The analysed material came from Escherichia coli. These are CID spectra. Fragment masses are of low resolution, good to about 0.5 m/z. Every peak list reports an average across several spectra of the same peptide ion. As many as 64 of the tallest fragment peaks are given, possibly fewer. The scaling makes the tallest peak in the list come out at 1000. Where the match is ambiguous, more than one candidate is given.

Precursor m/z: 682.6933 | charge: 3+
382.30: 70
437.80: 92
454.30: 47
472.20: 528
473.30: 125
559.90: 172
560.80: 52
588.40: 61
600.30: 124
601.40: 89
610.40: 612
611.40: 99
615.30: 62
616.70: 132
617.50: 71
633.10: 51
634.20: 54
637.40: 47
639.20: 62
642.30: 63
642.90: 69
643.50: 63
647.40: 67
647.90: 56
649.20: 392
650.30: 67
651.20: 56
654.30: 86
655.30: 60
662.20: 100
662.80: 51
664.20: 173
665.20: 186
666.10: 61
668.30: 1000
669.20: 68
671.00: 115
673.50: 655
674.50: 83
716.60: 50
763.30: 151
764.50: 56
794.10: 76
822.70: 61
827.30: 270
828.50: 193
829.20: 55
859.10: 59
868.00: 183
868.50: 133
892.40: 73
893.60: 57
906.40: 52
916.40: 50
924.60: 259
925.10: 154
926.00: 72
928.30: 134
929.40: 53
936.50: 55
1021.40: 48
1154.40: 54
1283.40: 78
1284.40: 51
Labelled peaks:
472.20: y4
600.30: y5
763.30: y6
892.40: y7
1021.40: y8
559.90: y9^2
610.40: y10^2
668.30: y11^2
868.00: y14^2
924.60: y15^2
616.70: y15^3
649.20: y16^3
615.30: b5
827.30: b7
928.30: b8
1154.40: b10
1283.40: b11
642.30: b11^2
936.50: b16^2
473.30: y4 isotope
929.40: b8 isotope
1284.40: b11 isotope
Match: TPLFRPDTPEEYKPTVR
Certainty: 99%
Runners-up: n/a
Monoisotopic mass: 2045.0582 Da
Share of listed intensity explained: 54%
Backbone bonds with an ion: 13 of 16
Protein: Glutathione S-transferase GstA (gstA, P0A9D2)
Residues: 110-126
Residues the ladder does not order: F4-R5, P14-V16